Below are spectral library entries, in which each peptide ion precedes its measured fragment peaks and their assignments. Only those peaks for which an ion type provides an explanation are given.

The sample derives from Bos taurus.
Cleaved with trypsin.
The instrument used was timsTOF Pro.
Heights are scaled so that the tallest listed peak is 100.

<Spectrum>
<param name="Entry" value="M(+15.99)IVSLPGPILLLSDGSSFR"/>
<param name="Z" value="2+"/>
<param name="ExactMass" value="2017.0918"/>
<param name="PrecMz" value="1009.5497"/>
<mass>233.133 261.129 360.194 429.211 447.225 532.316 542.295 553.270 560.310 639.343 668.289 755.323 786.448 868.406 1304.724 1305.717 1458.791 2018.093</mass>
<height>5 8 23 18 23 20 62 6 26 5 5 19 11 12 6 6 82 100</height>
<label>"a2" "b2" "b3" "b4-18" "b4" "a5" "b5-18" "y5" "b5" "b6-18" "y6" "y7" "y15^2" "y8" "y12" "y12+i" "y14" "precursor"</label>
</Spectrum>
Chance of being right: 0.99

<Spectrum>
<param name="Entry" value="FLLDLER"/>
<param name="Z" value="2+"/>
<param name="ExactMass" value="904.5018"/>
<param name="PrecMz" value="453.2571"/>
<mass>233.169 287.137 400.215 417.245 471.244 532.274 645.353 740.431 758.436</mass>
<height>3 10 5 31 4 36 100 3 32</height>
<label>"a2" "y2-17" "y3-17" "y3" "LDLE internal" "y4" "y5" "y6-18" "y6"</label>
</Spectrum>
Chance of being right: 0.99